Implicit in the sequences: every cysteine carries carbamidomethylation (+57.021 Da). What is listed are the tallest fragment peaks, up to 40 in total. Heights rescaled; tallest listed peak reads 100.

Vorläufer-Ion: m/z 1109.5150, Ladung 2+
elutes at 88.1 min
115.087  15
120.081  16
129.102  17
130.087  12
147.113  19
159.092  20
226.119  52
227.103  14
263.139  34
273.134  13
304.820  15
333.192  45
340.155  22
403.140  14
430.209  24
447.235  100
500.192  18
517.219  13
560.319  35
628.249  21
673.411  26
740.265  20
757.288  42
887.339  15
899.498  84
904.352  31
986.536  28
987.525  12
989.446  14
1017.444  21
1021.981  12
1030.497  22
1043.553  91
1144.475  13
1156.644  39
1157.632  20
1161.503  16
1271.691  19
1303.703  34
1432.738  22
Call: [Carbamyl]-DPQNCQEFLGSPELINWK
Confidence: almost certain, 99%
Elemental formula: C97H144N26O32S; Theoretical neutral mass: 2217.0161 Da; Intensity explained: 71%; Organism: Homo sapiens; Residues whose order the peaks leave open: P2-Q6, P12-L14
Annotation: 447.235 is y3, 1043.553 is y9, 899.498 is y7, 226.119 is PQ internal, 333.192 is y2, 757.288 is PQNCQE internal, 1156.644 is y10, 560.319 is y4, 1303.703 is y11, 986.536 is y8, 430.209 is y3-NH3, 1030.497 is y17^2, 1432.738 is y12, 628.249 is PQNCQ internal, 159.092 is imm(W), 147.113 is y1, 500.192 is PQNC internal, 129.102 is y1-H2O, 120.081 is imm(F), 227.103 is PE internal, 403.140 is QNC internal, 1021.981 is y17-NH3^2, 130.087 is y1-NH3

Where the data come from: The origin of the sample is Homo sapiens. Conditions of this sample: material: liver tissue; method: LC-MS/MS, Q Exactive HF. The digesting enzyme was trypsin. Precursors were fragmented using HCD.